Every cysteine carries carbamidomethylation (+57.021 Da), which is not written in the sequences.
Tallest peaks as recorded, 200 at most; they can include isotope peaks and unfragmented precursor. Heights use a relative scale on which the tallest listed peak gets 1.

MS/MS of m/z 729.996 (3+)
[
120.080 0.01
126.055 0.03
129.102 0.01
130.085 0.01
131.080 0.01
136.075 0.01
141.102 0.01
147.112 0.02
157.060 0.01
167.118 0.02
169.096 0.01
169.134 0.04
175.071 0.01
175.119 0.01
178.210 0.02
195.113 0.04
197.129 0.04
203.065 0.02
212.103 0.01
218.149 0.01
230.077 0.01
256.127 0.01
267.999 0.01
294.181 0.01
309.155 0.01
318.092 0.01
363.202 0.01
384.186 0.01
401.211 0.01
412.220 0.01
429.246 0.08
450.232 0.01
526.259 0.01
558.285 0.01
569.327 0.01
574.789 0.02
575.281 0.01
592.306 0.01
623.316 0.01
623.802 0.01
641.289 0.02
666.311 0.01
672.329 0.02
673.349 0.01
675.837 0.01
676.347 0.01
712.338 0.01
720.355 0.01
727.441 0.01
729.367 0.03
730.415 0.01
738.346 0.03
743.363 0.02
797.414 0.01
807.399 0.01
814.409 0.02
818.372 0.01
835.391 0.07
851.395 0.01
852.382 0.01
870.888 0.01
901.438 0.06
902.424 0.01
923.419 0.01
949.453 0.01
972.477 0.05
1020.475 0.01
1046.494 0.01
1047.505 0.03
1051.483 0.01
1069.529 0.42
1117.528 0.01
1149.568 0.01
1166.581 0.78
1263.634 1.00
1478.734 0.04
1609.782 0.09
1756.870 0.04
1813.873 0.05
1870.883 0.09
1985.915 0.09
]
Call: SDDGGFMQFRPVGYTEPER
Reliability: fairly confident
Modifications: none
Elemental formula: C95H138N26O32S
Bonds covered: 11 of 18
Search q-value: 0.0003
Source protein: Glycosylated lysosomal membrane protein A-like (LOC113493802, A0A7E5VH36)
Residues the ladder does not order: S1-D2, F9-R10, P11-V12, G13-E16, P17-E18
Peaks accounted for:
* 175.119 = y1
* 401.211 = y3
* 851.395 = y7
* 1047.505 = y9
* 675.837 = y11++
* 1478.734 = y12
* 1609.782 = y13
* 1756.870 = y14
* 1813.873 = y15
* 1870.883 = y16
* 1985.915 = y17
* 203.065 = b2
* 318.092 = b3
* 384.186 = y3-NH3
* 175.071 = a2
* 120.080 = immonium F
* 136.075 = immonium Y

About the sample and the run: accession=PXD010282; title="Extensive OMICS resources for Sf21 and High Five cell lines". The study's record names Spodoptera frugiperda and Trichoplusia ni. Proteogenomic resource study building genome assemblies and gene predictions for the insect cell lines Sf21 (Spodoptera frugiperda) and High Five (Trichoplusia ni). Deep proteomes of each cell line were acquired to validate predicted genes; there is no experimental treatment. Recorded for this sample: strain: High Five; material: cells; extract: tryptic peptides, high pH reversed-phase prefractionated; method: MaxQuant Andromeda peak list, HCD FTMS. Digestion protease: trypsin. Multiply charged fragments may be listed at their singly charged m/z, since the data were charge-deconvoluted.